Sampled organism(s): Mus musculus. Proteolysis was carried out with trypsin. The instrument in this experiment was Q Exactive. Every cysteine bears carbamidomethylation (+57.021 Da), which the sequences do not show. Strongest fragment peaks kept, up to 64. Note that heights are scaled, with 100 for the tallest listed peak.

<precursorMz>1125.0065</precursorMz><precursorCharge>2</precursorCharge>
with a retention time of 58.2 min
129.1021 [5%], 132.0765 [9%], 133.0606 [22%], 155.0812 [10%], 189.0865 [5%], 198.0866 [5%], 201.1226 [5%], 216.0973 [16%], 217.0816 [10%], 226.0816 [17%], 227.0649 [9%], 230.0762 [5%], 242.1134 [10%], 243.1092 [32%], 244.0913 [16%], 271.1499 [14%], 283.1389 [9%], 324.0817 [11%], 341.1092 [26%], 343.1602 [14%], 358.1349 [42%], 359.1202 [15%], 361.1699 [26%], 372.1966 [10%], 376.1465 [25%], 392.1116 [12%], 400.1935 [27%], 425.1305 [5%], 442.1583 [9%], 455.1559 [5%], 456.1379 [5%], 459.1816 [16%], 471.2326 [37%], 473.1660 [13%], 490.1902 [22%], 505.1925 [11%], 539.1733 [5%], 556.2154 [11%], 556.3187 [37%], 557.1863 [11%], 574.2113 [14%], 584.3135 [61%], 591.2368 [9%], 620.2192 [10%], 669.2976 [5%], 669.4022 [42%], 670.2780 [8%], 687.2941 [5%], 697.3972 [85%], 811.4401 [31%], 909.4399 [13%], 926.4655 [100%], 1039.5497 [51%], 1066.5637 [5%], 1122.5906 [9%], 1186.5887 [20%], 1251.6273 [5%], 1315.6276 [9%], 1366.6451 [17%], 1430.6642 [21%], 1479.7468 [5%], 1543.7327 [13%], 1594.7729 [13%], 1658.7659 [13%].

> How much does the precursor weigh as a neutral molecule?
From (m/z − 1.00728) × 2 we get 2247.998 Da.

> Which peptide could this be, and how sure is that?
RNEALINDIM[+15.9949]EDLDTNQDN [near certain]

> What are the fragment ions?
926.47: b8, 697.40: b6, 584.31: b5, 1039.55: b9, 358.13: y3-H2O, 669.40: a6, 471.23: b4, 556.32: a5, 243.11: int. NQ, 811.44: b7, 400.19: b3, 376.15: y3, 490.19: y4, 133.06: y1, 1430.66: b12, 1186.59: b10, 226.08: int. NE-H2O, 216.10: int. TN, 244.09: int. NE, 459.18: int. DTNQ, 359.12: y3-NH3, 271.15: b2, 574.21: y5-NH3, 343.16: int. IND, 1543.73: b13, 473.17: y4-NH3, 1594.77: b14-CH4SO, 1658.77: b14, 909.44: b8-NH3, 392.11: int. M[+15.9949]ED, 505.19: int. DIM[+15.9949]E, 217.08: int. DT, 372.20: a3, 1315.63: b11, 1122.59: b10-CH4SO, 591.24: y5, 1251.63: b11-CH4SO, 198.09: int. TN-H2O, 189.09: int. DT-CO, 230.08: y2-H2O, 1479.75: b13-CH4SO

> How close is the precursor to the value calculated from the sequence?
The m/z calculates to 1125.0030, so the error is +3.1 ppm.

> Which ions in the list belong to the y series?
y1, y3, y4 and y5.